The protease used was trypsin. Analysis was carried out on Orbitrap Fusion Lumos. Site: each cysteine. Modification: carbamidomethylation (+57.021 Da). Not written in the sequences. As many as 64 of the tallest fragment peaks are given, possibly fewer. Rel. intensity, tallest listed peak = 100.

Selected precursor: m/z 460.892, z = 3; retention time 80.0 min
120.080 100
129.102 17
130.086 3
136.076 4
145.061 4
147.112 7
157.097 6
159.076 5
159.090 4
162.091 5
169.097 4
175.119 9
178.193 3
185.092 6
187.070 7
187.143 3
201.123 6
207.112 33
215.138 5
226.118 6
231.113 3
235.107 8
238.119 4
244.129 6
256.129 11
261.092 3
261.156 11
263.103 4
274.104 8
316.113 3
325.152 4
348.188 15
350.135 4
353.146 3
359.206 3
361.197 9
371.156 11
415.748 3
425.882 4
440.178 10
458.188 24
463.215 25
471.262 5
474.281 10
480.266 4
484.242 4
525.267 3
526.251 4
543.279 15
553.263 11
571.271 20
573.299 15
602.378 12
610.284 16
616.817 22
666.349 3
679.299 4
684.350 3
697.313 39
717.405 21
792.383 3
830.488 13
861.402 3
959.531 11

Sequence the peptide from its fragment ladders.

The precursor sits at m/z 460.892 with charge 3+, so the neutral mass is 1379.654 Da.

With water plus a proton (19.018) as the starting point, the y ladder from the C-terminus reads:
y1 147.112: +128.094 = K
y2 261.156: +114.044 = N
y3 348.188: +87.032 = S
y4 463.215: +115.027 = D
y5 610.284: +147.069 = F
y6 697.313: +87.029 = S
From the final y ion to the whole peptide (MH+): 683.35 = a gap (residues unknown)

b-ion ladder, read starting at the N-terminus, from a single proton (1.007):
b2 185.092: +184.085 = a gap, perhaps P + S
b3 256.129: +71.037 = A
b5 458.188: +202.059 = a gap, perhaps A + M, or D + S
b6 571.271: +113.083 = L/I
b7 684.350: +113.079 = L/I

The steps fix <184.085>A<202.059>LLSFDSNK, where a mass stands for residues that they leave open. Leu and Ile weigh the same, so both are written L.

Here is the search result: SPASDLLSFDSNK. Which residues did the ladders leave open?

SP weighs 184.085, for the gap of 184.085.
SD weighs 202.059, for the gap of 202.059.
The peptide's calculated mass is 1379.657 Da.

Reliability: 99%
Interpreted peaks: imm F at 120.080 | y1-18 at 129.102 | y1-17 at 130.086 | y1 at 147.112 | a2 at 157.097 | int AS at 159.076 | int PA at 169.097 | b2 at 185.092 | int LS at 201.123 | b3-18 at 238.119 | y2-17 at 244.129 | b3 at 256.129 | y2 at 261.156 | int FD at 263.103 | int ASD at 274.104 | b4-18 at 325.152 | y3 at 348.188 | int SFD at 350.135 | int PASD at 371.156 | b5-18 at 440.178 | b5 at 458.188 | y4 at 463.215 | int PASDL at 484.242 | a6 at 543.279 | b6-18 at 553.263 | b6 at 571.271 | y5 at 610.284 | b7-18 at 666.349 | y6-18 at 679.299 | b7 at 684.350 | y6 at 697.313 | y7-18 at 792.383
Probably mixed in: FSGEELDKLWR (3+), giving y1 at 175.119 | b2 at 235.107 | y2 at 361.197 | y3 at 474.281 | y4 at 602.378 | y5 at 717.405 | y6 at 830.488 | y7 at 959.531